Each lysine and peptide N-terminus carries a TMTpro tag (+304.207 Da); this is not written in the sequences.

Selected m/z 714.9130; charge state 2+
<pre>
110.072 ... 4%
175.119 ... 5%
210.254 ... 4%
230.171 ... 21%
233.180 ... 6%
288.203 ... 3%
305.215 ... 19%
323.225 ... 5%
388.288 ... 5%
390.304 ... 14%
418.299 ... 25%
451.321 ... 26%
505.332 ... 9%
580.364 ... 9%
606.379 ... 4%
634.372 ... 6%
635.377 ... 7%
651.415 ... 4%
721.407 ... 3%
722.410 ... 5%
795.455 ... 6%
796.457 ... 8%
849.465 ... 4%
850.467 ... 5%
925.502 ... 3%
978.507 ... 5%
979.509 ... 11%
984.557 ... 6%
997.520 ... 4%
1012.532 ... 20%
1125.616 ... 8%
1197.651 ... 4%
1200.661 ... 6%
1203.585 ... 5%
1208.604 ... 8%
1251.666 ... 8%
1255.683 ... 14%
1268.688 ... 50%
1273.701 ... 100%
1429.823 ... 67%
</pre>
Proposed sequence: LSESQEK
Confidence: 90%
Next best: ISESQEK (confidence 5%)
Mass alone cannot separate the I and L versions.
Modifications: only the fixed ones
Chemical formula: C49[13C]14H107N11[15N]4O21
Mass error: -0.2 ppm
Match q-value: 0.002
Observed mass: 1427.811 Da
Residues the ladder does not order: none
Ion assignments, taking the likeliest candidate: intact tag at 305.22, a1 at 390.30, b1 at 418.30, y1 at 451.32, b2 at 505.33, y2 at 580.36, a3 at 606.38, b3 at 634.37, b4 at 721.41, y4 at 795.46, b5 at 849.47, b6 at 978.51

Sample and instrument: Organism: Homo sapiens. Digested with trypsin. MS instrument: Q Exactive HF-X. Peaks come from MaxQuant's processed lists, in which most multiply charged fragments are given as 1+.